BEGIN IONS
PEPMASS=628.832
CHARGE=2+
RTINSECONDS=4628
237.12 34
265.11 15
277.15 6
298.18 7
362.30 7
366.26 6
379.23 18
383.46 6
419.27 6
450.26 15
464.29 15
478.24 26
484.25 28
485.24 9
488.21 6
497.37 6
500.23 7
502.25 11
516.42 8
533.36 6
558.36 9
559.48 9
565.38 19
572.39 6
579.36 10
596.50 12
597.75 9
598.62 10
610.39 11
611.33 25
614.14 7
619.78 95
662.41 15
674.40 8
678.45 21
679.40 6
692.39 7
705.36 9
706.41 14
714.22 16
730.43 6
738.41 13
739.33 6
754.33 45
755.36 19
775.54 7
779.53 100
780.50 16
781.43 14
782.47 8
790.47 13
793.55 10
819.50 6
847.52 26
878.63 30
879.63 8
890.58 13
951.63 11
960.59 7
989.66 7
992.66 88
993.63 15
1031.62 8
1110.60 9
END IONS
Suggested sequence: TYNVTLTSMVK 99%
PTMs: none; Chemical formula: C55H93N13O18S; Share of listed intensity explained: 56%; Bonds covered: 7 of 10; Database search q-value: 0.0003; Precursor neutral mass: 1255.649 Da
Annotated peaks: a(2) at 237.12; b(2) at 265.11; b(3)-NH3 at 362.30; b(3) at 379.23; a(4) at 450.26; y(4) at 464.29; b(4) at 478.24; y(5) at 565.38; b(5) at 579.36; precursor-H2O++ at 619.78; b(6)-H2O at 674.40; y(6) at 678.45; y(6) isotope at 679.40; b(6) at 692.39; b(7)-H2O at 775.54; y(7) at 779.53; y(7) isotope at 780.50; b(7) at 793.55; y(8) at 878.63; y(8) isotope at 879.63; y(9) at 992.66; y(9) isotope at 993.63; b(10) at 1110.60

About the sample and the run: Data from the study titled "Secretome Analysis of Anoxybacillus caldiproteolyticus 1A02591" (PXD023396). The sample comes from Thermaerobacillus caldiproteolyticus. Culture supernatant after 12 h at 55°C in casein medium; proteins precipitated with TCA/acetone, denatured in guanidine-HCl, reduced, alkylated, trypsin digested, ZipTip C18 desalted; LC-MS/MS on LTQ Orbitrap Elite. Experimental condition: strain: 1A02591; material: culture supernatant (secretome); medium: casein medium (0.3% casein, 0.2% yeast extract, artificial seawater, pH 7.5); time: 12 h growth at 55°C; extract: TCA/acetone precipitated proteins, trypsin digest; genome: JAEILW000000000. Enzyme used for proteolysis: trypsin. How were the spectra acquired? On LTQ Orbitrap Elite, using CID. The fragment scans are low resolution (about ±0.5 m/z).